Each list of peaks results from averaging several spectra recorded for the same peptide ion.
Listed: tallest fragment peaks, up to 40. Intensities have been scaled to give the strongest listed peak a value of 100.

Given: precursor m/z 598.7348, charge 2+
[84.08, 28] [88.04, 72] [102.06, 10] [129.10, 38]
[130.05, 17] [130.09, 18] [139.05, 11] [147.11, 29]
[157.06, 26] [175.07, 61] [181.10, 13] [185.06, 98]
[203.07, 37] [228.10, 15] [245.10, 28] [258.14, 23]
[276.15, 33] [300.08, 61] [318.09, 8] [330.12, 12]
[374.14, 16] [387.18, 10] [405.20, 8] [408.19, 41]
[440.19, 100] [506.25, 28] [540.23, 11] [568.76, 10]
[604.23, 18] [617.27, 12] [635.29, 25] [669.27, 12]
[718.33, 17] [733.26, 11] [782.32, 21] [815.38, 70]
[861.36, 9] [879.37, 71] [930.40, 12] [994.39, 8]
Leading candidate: DSDPM(+15.99)ETEEK
Match confidence: 0.99
Also possible: none
Modified residues: oxidation on M5; Matched intensity: 89%; Bond coverage: 8 of 9; Protein: 26S proteasome non-ATPase regulatory subunit 1 (Psmd1, Q3TXS7); Residues: 293-302; Order not fixed by the main ion series: D1-S2
Marked peaks:
84.08: immonium K-NH3
88.04: a1
102.06: immonium E
129.10: y1-H2O
130.09: y1-NH3
147.11: y1
175.07: a2
185.06: b2-H2O
203.07: b2
245.10: PM(+15.99) internal
258.14: y2-H2O
276.15: y2
300.08: b3-H2O
318.09: b3
374.14: PM(+15.99)E internal
387.18: y3-H2O
405.20: y3
408.19: y7-CH4SO^2
440.19: y7^2
506.25: y4
604.23: PM(+15.99)ETE internal
617.27: y5-H2O
635.29: y5
718.33: y6-CH4SO
733.26: PM(+15.99)ETEE internal
782.32: y6
815.38: y7-CH4SO
861.36: y7-H2O
879.37: y7
930.40: y8-CH4SO
994.39: y8

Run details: Organism of origin: Mus musculus. Fragmentation method: HCD.